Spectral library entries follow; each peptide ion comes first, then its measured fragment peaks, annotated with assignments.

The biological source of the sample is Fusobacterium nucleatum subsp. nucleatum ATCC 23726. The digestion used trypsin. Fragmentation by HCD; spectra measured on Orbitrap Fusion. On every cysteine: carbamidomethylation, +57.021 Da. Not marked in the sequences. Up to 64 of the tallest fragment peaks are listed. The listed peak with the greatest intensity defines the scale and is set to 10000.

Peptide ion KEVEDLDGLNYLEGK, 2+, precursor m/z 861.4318
[147.113, 3571] y1
[159.092, 1573]
[171.113, 976]
[181.097, 2157]
[186.124, 1279] y2-H2O
[199.108, 1782]
[199.181, 1489]
[201.124, 2125]
[204.135, 3912] y2
[213.087, 840]
[221.129, 801]
[227.176, 2295]
[229.119, 1027]
[240.135, 1158] b2-H2O
[243.134, 745]
[249.124, 983]
[252.135, 4481]
[258.124, 1656]
[258.145, 777] b2
[270.145, 6141]
[278.154, 1268]
[284.125, 959]
[297.156, 921]
[303.203, 1187]
[315.146, 1337]
[315.167, 1956] y3-H2O
[323.172, 780]
[326.245, 832]
[327.167, 902]
[329.161, 1304]
[333.178, 1096] y3
[335.175, 4981]
[341.183, 1197]
[360.160, 788]
[380.193, 1629]
[386.183, 902]
[398.205, 1418]
[406.212, 10000]
[428.230, 3980]
[446.261, 878] y4
[456.225, 3844]
[499.267, 3201]
[509.251, 1868]
[527.262, 4147]
[529.245, 887]
[554.864, 4526]
[556.287, 1606]
[566.273, 1336]
[584.283, 3480]
[592.292, 6911]
[633.333, 834]
[639.326, 4303]
[663.329, 4242]
[697.309, 995]
[715.325, 2009]
[764.376, 2320]
[774.359, 881]
[843.419, 2007]
[893.472, 1079] y8
[1113.546, 892] b10
[1120.595, 894]
[1121.594, 1189] y10
[1235.623, 1587]
[1306.658, 1603]
Estimated confidence: firm, 99%

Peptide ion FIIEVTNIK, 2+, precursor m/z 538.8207
[104.053, 205]
[110.071, 340]
[113.071, 217]
[120.081, 7827] imm F
[129.102, 1387] y1-H2O
[130.086, 549] y1-NH3
[136.076, 748]
[143.118, 870]
[147.113, 985] y1
[149.166, 282]
[149.175, 427]
[149.184, 252]
[160.079, 265]
[171.113, 204]
[173.129, 229] internal-VT-CO
[173.456, 252]
[175.119, 401]
[183.113, 264] internal-VT-H2O
[185.165, 246]
[187.144, 285]
[199.181, 564] internal-II-CO
[200.140, 428] internal-NI-CO
[201.124, 601] internal-VT
[204.135, 235]
[215.139, 1241] internal-IE-CO
[216.098, 1345] internal-TN
[227.176, 241] internal-II
[228.135, 363] internal-NI
[229.119, 445] internal-EV
[233.165, 10000] a2
[243.134, 2102] internal-IE
[244.166, 264]
[260.197, 912] y2
[261.160, 2388] b2
[297.156, 377] internal-VTN-H2O
[312.156, 381]
[315.167, 804] internal-VTN
[329.182, 531] internal-TNI
[342.203, 684] internal-IEV
[357.214, 691] y3-NH3
[374.241, 1355] b3
[400.256, 278]
[425.240, 358]
[426.199, 509]
[428.251, 406] internal-VTNI
[440.215, 218]
[443.251, 352] internal-IEVT
[444.210, 607] internal-EVTN
[446.264, 249]
[458.225, 240]
[458.262, 498] y4-NH3
[475.288, 2345] y4
[512.272, 280]
[529.299, 312]
[557.294, 1003]
[574.357, 2446] y5
[670.377, 573]
[672.404, 304]
[685.389, 558] b6-H2O
[703.400, 2678] b6
[816.484, 4224] y7
[842.511, 274]
[864.496, 219]
[929.567, 203] y8
Estimated confidence: firm, 99%

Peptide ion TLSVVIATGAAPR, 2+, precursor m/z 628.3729
[120.081, 580]
[129.102, 858]
[130.086, 362]
[136.076, 836]
[143.118, 407]
[147.113, 609]
[159.113, 1198] internal-SV-CO
[171.113, 621]
[173.129, 357] internal-LS-CO
[175.119, 997] y1
[183.113, 323] internal-LS-H2O
[185.165, 458] internal-VI-CO
[187.072, 275]
[187.108, 1511] internal-SV
[187.144, 10000] a2
[199.108, 374]
[199.144, 318] internal-VV
[201.124, 764] internal-LS
[213.160, 474] internal-VI
[215.139, 4675] b2
[217.082, 338]
[230.114, 327] internal-ATG
[255.146, 2649] y2-NH3
[262.151, 502]
[268.166, 421] internal-SVV-H2O
[272.172, 1292] y2
[282.182, 690]
[284.161, 6206] b3-H2O
[286.177, 1353] internal-SVV
[296.197, 315]
[301.151, 404] internal-ATGA
[302.172, 2302] b3
[326.183, 675] y3-NH3
[343.209, 649] y3
[355.235, 795]
[365.219, 471]
[369.214, 622]
[372.188, 350]
[373.245, 407] a4
[383.230, 2847] b4-H2O
[399.261, 364] internal-LSVV
[401.240, 735] b4
[414.245, 515] y4
[446.262, 367]
[458.310, 320]
[464.288, 447]
[471.268, 2524] y5
[482.298, 736] b5-H2O
[500.309, 394] b5
[571.394, 411]
[572.316, 3887] y6
[625.343, 360] y7-H2O
[643.353, 7495] y7
[700.437, 475]
[718.343, 272]
[738.427, 341] y8-H2O
[756.438, 9209] y8
[792.430, 375]
[829.479, 657]
[855.506, 7349] y9
[944.507, 943]
[954.575, 1567] y10
[1041.606, 4917] y11
[1045.554, 1037]
Estimated confidence: firm, 99%